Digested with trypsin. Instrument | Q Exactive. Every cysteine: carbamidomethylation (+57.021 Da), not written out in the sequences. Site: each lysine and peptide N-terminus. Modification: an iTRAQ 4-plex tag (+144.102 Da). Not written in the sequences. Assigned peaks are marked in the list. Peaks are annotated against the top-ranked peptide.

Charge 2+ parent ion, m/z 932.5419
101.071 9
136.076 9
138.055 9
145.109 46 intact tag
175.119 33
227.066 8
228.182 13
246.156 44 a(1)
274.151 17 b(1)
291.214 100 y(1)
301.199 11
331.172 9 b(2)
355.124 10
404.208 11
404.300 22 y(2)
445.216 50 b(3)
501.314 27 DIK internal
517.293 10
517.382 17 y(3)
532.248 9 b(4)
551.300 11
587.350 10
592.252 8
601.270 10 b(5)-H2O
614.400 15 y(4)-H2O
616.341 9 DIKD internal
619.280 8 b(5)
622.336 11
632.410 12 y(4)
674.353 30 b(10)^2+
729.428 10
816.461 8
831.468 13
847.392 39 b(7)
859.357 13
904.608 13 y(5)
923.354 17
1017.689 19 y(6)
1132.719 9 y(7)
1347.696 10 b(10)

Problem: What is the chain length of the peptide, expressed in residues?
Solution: The peptide has 13 residues.

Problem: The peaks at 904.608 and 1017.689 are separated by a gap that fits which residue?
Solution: Gap: 113.081 | Match: leucine or isoleucine (L/I) | Residue mass: 113.084

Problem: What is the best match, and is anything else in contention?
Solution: EGNSSLDIKDLIK (prob. 99%)

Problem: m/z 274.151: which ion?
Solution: m/z: 274.151 | Ion: b(1) | Description: the first residue (E), charge 1+

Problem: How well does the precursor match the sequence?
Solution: Error +0.7 ppm vs. calculated m/z 932.5412.